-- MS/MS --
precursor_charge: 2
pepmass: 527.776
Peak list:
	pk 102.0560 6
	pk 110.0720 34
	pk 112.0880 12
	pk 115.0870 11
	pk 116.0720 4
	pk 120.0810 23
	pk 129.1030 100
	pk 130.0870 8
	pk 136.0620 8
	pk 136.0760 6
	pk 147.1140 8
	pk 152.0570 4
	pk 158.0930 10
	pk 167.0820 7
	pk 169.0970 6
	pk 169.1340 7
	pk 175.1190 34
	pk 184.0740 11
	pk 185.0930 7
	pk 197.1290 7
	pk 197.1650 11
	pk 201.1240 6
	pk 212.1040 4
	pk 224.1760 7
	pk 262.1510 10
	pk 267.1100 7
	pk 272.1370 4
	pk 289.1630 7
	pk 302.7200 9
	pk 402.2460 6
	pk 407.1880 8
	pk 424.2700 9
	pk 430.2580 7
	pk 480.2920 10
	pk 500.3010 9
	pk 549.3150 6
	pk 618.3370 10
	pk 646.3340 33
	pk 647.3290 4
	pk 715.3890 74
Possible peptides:
1. KLPS(+79.97)FLGGR, firm
PTMs: phosphorylation on S4
Cleavages seen: 5 of 8
Protein match: Phosphoinositide phospholipase C (plc-1, Q7SBR2)
Protein positions: 204-212
Protein's organism: Neurospora crassa
Order taken from the database: K1-L2, P3-S4
What each peak is:
- y1, 175.1190
- y3, 289.1630
- y4, 402.2460
- y5, 549.3150
- y7++, 407.1880
- y1-NH3, 158.0930
- y3-NH3, 272.1370
- y6-H3PO4, 618.3370
- y7-H3PO4, 715.3890
- b2-H2O, 224.1760
- imm R-NH3, 112.0880
- imm F, 120.0810

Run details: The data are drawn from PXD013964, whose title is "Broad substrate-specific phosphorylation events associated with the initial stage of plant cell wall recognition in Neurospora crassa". Taxon: Neurospora crassa. Recorded for this sample: strain: FGSC 2489; genotype: wild type; medium: Vogel's salts, pre-grown on 2% sucrose; treatment: cellobiose; dose: 0.5%; time: 2 minute; extract: IMAC phosphopeptide enrichment. Peptides were produced with trypsin as the protease. The instrument in this experiment was Q Exactive.